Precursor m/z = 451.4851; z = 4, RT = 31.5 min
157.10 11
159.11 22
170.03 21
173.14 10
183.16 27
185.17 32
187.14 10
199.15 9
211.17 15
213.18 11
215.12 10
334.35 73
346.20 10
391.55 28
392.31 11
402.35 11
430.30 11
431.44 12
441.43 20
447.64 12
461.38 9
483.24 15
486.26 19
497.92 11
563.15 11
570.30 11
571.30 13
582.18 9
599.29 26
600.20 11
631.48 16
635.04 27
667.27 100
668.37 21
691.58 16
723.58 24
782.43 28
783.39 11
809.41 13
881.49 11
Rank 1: NM[+15.9949]SHLPIIVDPSHAAGK, firm, 98%
Formula: C78H127N23O24S
Theoretical neutral mass: 1801.9145 Da
Explained intensity: 50%
Cleavages seen: 9 of 16
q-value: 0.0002
Protein: Phospho-2-dehydro-3-deoxyheptonate aldolase (Ccel_2880, B8I874)
Taxon: Ruminiclostridium cellulolyticum
Residues whose order the peaks leave open: N1-H4, P6-I7, A14-K17
Annotated peaks:
y7 667.27
y7^2 334.35
y8 782.43
b5 599.29
y9^2 441.43
b4 486.26
y5 483.24
a5 571.30
b7 809.41
y9 881.49
y6 570.30
b5+i 600.20
y8+i 783.39
y10^2 497.92
y2-NH3 187.14
y4 346.20

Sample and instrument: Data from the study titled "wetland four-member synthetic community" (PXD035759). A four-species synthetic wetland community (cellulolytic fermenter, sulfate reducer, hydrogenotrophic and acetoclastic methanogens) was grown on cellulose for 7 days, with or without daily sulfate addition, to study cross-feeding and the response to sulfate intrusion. Sample details: organism: Ruminiclostridium cellulolyticum + Desulfovibrio vulgaris + Methanospirillum hungatei + Methanosaeta concilii; strain: H10 + Hildenborough + JF-1 + GP6; material: cells (quad-culture cell pellet); medium: modified VM medium with 10 g/L cellulose. Enzymatic digestion was performed using trypsin. MS instrument: LTQ Orbitrap Elite | fragmentation: HCD. Low-resolution MS/MS; allow 0.5 m/z on fragment masses.